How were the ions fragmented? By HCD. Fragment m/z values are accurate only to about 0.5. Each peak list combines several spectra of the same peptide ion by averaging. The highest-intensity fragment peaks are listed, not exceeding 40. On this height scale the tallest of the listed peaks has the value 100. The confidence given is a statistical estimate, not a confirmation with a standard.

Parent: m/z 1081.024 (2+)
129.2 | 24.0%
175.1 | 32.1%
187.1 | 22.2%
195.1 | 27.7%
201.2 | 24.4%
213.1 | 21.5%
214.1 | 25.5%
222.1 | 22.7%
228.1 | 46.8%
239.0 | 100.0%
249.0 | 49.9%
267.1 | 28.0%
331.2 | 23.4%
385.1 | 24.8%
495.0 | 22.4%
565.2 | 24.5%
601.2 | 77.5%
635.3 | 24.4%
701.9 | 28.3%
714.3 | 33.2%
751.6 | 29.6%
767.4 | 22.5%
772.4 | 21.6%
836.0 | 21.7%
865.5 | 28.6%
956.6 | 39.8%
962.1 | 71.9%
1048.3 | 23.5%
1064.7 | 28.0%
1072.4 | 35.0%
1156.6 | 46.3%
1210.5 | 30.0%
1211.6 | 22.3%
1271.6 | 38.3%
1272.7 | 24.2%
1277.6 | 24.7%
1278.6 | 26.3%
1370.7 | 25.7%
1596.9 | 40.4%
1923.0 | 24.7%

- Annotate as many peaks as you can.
  239.0 b2, 601.2 y5, 962.1 y17^2, 1156.6 y10, 1596.9 y14, 956.6 y8, 1271.6 y11, 1072.4 p-18^2, 714.3 y6, 175.1 y1, 1370.7 y12, 1923.0 y17, 565.2 b5, 1272.7 y11 iso1, 1048.3 a10, 222.1 b2-17

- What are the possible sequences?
  THPDNPEVDAEEILPETVR (99%)